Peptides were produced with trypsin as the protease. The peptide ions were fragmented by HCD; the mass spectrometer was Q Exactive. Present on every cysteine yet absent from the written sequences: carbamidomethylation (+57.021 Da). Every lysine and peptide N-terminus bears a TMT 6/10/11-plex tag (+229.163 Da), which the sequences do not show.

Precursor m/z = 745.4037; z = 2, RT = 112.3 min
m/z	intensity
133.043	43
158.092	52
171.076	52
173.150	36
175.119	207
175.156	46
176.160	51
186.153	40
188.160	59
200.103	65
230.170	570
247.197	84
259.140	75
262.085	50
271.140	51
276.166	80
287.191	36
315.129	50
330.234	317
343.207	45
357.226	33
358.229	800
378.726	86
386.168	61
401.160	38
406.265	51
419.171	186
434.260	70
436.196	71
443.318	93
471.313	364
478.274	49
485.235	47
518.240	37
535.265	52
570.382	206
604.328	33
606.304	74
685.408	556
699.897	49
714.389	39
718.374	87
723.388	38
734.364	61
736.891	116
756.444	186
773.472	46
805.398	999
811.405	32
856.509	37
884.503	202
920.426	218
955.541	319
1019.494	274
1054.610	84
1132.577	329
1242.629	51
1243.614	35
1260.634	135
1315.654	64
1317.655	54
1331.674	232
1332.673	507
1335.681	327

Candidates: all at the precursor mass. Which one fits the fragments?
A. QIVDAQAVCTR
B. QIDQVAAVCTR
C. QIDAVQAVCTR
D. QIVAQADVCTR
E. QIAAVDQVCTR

A

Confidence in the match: 0.99
What each peak is: {"y1": 175.119, "y2": 276.166, "y3": 436.196, "y4": 535.265, "y5": 606.304, "y6": 734.364, "y7": 805.398, "y8": 920.426, "y9": 1019.494, "y10": 1132.577, "b1": 358.229, "b2": 471.313, "b3": 570.382, "b4": 685.408, "b5": 756.444, "b6": 884.503, "b7": 955.541, "b8": 1054.610, "y1-17": 158.092, "y2-17": 259.140, "y3-17": 419.171, "y4-17": 518.240, "a1": 330.234, "a2": 443.318, "a6": 856.509, "precursor-17^2": 736.891, "internal AQ": 200.103, "internal CT": 262.085, "internal AQA": 271.140, "internal DAQ": 315.129, "internal DAQA": 386.168, "imm(C(cam))": 133.043, "cleaved tag": 230.170}